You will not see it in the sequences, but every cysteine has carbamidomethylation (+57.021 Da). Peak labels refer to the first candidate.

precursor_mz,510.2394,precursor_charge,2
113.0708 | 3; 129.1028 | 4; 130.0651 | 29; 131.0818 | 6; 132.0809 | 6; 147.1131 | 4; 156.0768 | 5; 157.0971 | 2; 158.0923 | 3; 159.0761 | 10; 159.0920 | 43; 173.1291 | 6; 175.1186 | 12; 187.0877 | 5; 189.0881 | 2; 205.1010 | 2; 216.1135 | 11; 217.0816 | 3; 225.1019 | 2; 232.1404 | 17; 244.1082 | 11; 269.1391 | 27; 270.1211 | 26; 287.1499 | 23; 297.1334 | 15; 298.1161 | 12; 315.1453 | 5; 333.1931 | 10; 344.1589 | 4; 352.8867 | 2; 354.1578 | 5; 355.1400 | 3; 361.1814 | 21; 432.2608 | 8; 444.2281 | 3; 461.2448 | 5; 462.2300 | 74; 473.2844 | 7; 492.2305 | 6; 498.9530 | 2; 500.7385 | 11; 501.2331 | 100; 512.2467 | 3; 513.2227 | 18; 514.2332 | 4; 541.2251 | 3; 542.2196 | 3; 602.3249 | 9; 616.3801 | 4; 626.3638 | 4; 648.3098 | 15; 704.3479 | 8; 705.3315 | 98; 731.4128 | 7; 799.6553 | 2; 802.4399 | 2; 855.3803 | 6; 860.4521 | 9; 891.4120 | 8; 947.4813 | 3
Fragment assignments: 158.09 = y1-NH3 | 159.09 = imm(W) | 175.12 = y1 | 216.11 = internal-WG-CO | 232.14 = y2 | 244.11 = internal-WG | 287.15 = a2 | 297.13 = b2-H2O | 298.12 = b2-NH3 | 315.15 = b2 | 344.16 = y3-NH3 | 354.16 = b3-H2O | 355.14 = b3-NH3 | 361.18 = y3 | 462.23 = y4 | 501.23 = precursor-H2O++ | 541.23 = b4-NH3 | 648.31 = y5 | 705.33 = y6 | 891.41 = y7
First choice: QWGWTQ[Deamidated]GR - 99%
Theoretical neutral mass: 1018.4621 Da | Precursor error: +2.1 ppm | Explained intensity: 63% | Bond coverage: 7 of 7 | Source protein: Large ribosomal subunit protein uL22 (RPL17, P18621) | Species: Homo sapiens | Neutral mass: 1018.464 Da

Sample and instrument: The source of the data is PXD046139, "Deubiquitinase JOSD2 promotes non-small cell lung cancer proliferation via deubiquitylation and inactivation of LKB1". The sample was prepared from Homo sapiens. Conditions of this sample: material: cell lysate affinity pull-down. Protein digestion was performed with trypsin. The spectra come from Q Exactive Plus, and fragmentation was by HCD.